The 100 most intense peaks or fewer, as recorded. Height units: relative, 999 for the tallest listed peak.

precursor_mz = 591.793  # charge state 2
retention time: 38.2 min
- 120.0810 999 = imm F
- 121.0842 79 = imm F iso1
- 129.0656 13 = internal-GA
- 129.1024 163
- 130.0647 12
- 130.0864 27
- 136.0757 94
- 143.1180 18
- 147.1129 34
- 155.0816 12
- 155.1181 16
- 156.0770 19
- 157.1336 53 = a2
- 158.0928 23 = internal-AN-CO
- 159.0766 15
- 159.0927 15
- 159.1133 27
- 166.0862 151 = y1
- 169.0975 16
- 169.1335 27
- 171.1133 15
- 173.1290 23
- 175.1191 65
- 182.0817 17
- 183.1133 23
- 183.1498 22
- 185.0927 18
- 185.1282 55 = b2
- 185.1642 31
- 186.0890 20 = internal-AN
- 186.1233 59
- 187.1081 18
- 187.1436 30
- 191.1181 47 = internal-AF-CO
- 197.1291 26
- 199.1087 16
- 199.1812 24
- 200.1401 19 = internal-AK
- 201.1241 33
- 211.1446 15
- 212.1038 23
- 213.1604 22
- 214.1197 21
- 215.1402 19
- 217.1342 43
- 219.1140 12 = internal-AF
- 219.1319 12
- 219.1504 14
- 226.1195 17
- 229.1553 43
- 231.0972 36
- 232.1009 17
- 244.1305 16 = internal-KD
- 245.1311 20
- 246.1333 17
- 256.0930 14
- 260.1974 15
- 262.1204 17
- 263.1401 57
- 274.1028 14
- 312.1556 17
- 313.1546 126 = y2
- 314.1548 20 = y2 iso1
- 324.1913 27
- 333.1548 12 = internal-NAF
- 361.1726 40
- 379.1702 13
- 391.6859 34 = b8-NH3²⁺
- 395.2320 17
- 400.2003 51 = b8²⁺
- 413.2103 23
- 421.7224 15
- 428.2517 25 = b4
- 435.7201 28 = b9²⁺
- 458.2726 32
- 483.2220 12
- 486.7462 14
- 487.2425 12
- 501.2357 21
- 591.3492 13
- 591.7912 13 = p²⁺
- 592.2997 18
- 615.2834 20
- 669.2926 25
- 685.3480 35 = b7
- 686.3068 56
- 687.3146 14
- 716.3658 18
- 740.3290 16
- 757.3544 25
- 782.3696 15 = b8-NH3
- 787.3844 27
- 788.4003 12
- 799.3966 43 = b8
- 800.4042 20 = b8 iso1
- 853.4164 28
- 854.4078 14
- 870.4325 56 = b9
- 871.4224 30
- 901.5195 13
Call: IAKDEGANAFF
Confidence in the match: firm, 99%
Modified residues: none
Monoisotopic mass: 1181.5717 Da
Bond coverage: 6 of 10
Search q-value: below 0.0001
Protein: ADP/ATP translocase 1 (Slc25a4, P48962)
Species: Mus musculus
Precursor neutral mass: 1181.571 Da
Specificity: one end was not made by the enzyme

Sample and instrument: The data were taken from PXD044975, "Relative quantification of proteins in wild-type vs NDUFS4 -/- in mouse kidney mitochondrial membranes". The sample under study is from Mus musculus. The sample: material: kidney mitochondrial membranes; genotype: Ndufs4 knockout (-/-); health: Leigh syndrome model; time: age 4-5 weeks. The proteins underwent trypsin digestion. How were the spectra acquired? On Q Exactive HF, using HCD.